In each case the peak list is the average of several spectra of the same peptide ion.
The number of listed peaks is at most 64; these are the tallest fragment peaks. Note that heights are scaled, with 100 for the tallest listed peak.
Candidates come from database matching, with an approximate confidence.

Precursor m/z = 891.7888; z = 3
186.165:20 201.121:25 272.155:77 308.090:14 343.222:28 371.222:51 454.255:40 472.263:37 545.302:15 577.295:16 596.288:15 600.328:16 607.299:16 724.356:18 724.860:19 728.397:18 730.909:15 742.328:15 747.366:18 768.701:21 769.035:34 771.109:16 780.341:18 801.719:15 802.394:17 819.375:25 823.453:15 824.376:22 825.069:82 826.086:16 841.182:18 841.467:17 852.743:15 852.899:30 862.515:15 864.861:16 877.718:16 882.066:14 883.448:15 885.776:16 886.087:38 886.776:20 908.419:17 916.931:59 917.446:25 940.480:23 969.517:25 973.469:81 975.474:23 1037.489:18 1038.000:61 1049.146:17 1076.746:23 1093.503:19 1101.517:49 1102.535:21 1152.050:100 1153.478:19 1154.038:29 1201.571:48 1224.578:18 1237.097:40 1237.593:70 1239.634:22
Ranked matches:
1) SIAVTQQLQGSNHWETLELYLDK (high)
PTMs: none
Molecular formula: C119H185N31O39
Calculated mass: 2672.3446 Da
Cleavages seen: 9 of 22
Residues whose order the peaks leave open: S1-I2, S11-K23
Peak identities:
* 824.376 = y13^2
* 852.899 = y14^2
* 916.931 = y15^2
* 973.469 = y16^2
* 1037.489 = y17^2
* 1101.517 = y18^2
* 1152.050 = y19^2
* 1201.571 = y20^2
* 1237.097 = y21^2
* 825.069 = y21^3
* 201.121 = b2
* 272.155 = b3
* 371.222 = b4
* 472.263 = b5
* 600.328 = b6
* 728.397 = b7
* 841.467 = b8
* 969.517 = b9
* 908.419 = y15-17^2
* 454.255 = b5-18
* 823.453 = b8-18
* 343.222 = a4
* 885.776 = p-18^3
* 886.087 = p-17^3
* 917.446 = y15^2 isotope
* 1237.593 = y21^2 isotope

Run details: Sampled organism(s): Zea mays. Fragmentation was done with CID.